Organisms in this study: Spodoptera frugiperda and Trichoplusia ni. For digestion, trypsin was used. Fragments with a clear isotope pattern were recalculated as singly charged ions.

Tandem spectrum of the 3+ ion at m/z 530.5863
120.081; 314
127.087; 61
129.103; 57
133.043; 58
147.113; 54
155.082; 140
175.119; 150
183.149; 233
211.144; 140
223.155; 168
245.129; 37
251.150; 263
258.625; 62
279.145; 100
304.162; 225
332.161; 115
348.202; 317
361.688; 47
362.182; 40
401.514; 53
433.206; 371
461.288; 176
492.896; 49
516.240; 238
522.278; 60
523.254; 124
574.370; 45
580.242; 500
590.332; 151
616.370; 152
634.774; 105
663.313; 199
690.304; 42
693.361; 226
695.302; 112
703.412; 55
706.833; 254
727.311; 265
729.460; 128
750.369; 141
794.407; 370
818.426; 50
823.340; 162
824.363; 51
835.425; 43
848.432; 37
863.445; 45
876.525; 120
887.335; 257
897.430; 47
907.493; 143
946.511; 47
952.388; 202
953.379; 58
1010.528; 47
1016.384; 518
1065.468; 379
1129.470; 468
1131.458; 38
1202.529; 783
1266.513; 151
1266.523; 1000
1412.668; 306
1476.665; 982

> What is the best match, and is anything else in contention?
{"LPIHIEC(cam)FM(ox)EER": 0.99}

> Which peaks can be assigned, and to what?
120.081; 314 immonium F
127.087; 61 ?
129.103; 57 ?
133.043; 58 immonium C(cam)
147.113; 54 ?
155.082; 140 ?
175.119; 150 y1+
183.149; 233 a2+
211.144; 140 b2+
223.155; 168 internal IH-CO
245.129; 37 ?
251.150; 263 internal IH
258.625; 62 ?
279.145; 100 ?
304.162; 225 y2+
332.161; 115 ?
348.202; 317 internal PIH
361.688; 47 ?
362.182; 40 ?
401.514; 53 ?
433.206; 371 y3+
461.288; 176 b4+
492.896; 49 y11+++
516.240; 238 y4-CH4SO+
522.278; 60 ?
523.254; 124 ?
574.370; 45 b5+
580.242; 500 y4+
590.332; 151 internal PIHIE
616.370; 152 ?
634.774; 105 ?
663.313; 199 y5-CH4SO+
690.304; 42 y10++
693.361; 226 ?
695.302; 112 ?
703.412; 55 b6+
706.833; 254 ?
727.311; 265 y5+
729.460; 128 ?
750.369; 141 ?
794.407; 370 ?
818.426; 50 ?
823.340; 162 y6-CH4SO+
824.363; 51 ?
835.425; 43 ?
848.432; 37 ?
863.445; 45 b7+
876.525; 120 ?
887.335; 257 y6+
897.430; 47 ?
907.493; 143 ?
946.511; 47 ?
952.388; 202 y7-CH4SO+
953.379; 58 ?
1010.528; 47 b8+
1016.384; 518 y7+
1065.468; 379 y8-CH4SO+
1129.470; 468 y8+
1131.458; 38 ?
1202.529; 783 y9-CH4SO+
1266.513; 151 ?
1266.523; 1000 y9+
1412.668; 306 y11-CH4SO+
1476.665; 982 y11+